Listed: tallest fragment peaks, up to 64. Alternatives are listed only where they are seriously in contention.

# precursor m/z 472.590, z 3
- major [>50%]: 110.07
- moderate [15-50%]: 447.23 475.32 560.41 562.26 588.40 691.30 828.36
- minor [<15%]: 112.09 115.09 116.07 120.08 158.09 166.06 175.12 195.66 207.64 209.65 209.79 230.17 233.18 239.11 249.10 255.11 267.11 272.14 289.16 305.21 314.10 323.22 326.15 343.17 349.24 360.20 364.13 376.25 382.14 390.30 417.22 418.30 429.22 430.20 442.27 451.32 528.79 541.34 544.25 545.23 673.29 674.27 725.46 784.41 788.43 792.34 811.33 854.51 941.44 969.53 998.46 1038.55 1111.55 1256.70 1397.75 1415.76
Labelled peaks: 175.12 [y1], 289.16 [y2], 360.20 [y3], 447.23 [y4], 562.26 [y5], 691.30 [y6], 828.36 [y7], 941.44 [y8], 998.46 [y9], 418.30 [b1], 475.32 [b2], 588.40 [b3], 725.46 [b4], 854.51 [b5], 969.53 [b6], 528.79 [b7²⁺], 158.09 [y1-NH3], 272.14 [y2-NH3], 343.17 [y3-NH3], 429.22 [y4-H2O], 430.20 [y4-NH3], 544.25 [y5-H2O], 545.23 [y5-NH3], 673.29 [y6-H2O], 674.27 [y6-NH3], 811.33 [y7-NH3], 1038.55 [b7-H2O], 390.30 [a1], 560.41 [a3], 1415.76 [parent], 239.11 [internal HE-CO], 249.10 [internal HE-H2O], 267.11 [internal HE], 364.13 [internal HED-H2O], 382.14 [internal HED], 110.07 [immonium H], 112.09 [immonium R-NH3], 305.21 [cleaved tag]
Candidates:
1. [TMTpro]-LGIHEDSANR, firm, 99%
PTMs: a TMTpro tag on the N-terminus; Intensity explained: 88%; Cleavages seen: 9 of 9; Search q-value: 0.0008; From protein: Heat shock protein HSP 90-beta (HSP90AB1, A0A9F2QX30); Position in protein: 444-453; Organism: Python bivittatus; Measured neutral mass: 1414.748 Da

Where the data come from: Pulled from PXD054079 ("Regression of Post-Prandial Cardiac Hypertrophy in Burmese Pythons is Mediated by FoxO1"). The sample was taken from Python bivittatus. Sample conditions: material: heart ventricle tissue; mixed: pooled feeding timepoints (TMT multiplex). The digestion used trypsin. MS instrument: Q Exactive HF-X. These are deconvoluted peaks, so an ion of higher charge, the precursor included, can appear at its 1+ m/z.